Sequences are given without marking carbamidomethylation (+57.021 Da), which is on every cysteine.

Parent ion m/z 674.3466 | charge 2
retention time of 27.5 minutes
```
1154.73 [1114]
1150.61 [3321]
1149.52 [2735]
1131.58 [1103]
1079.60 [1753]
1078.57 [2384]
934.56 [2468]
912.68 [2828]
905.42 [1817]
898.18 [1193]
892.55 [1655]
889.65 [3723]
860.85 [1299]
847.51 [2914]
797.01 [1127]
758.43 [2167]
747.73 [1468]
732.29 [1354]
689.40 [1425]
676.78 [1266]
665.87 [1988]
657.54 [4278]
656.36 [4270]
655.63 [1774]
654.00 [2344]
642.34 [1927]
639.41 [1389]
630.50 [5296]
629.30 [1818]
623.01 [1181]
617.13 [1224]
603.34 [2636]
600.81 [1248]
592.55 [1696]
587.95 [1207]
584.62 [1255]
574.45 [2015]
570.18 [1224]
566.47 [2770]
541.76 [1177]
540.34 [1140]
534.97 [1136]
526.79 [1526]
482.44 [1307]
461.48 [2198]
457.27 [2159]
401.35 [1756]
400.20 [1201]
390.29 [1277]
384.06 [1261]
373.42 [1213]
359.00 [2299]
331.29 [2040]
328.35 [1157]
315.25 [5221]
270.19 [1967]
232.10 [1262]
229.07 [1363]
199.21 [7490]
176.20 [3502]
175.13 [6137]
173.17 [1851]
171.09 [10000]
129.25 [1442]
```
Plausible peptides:
1. VVASGSSADLAASGR	almost certain, 99%
Modified residues: none; Formula: C54H94N18O22; Calculated monoisotopic mass: 1346.6790 Da; Backbone bonds with an ion: 9 of 14
Identified fragments: {"a2": 171.09, "b2": 199.21, "y1": 175.13, "y9": 847.51, "y13": 1149.52, "y10": 934.56, "y12": 1078.57, "y6": 574.45, "b3": 270.19, "y12 M+1": 1079.60, "y7": 689.40, "y4": 390.29, "y2": 232.10, "y13-H2O": 1131.58}

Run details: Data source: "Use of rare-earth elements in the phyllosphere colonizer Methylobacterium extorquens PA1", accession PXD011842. Sample organism: Methylorubrum extorquens PA1. Sample details: strain: PA1; material: bacterial cells; setting: in planta (Arabidopsis thaliana phyllosphere). Digestion enzyme: trypsin. These are HCD spectra acquired on Orbitrap Fusion. Fragment masses are of low resolution, good to about 0.5 m/z.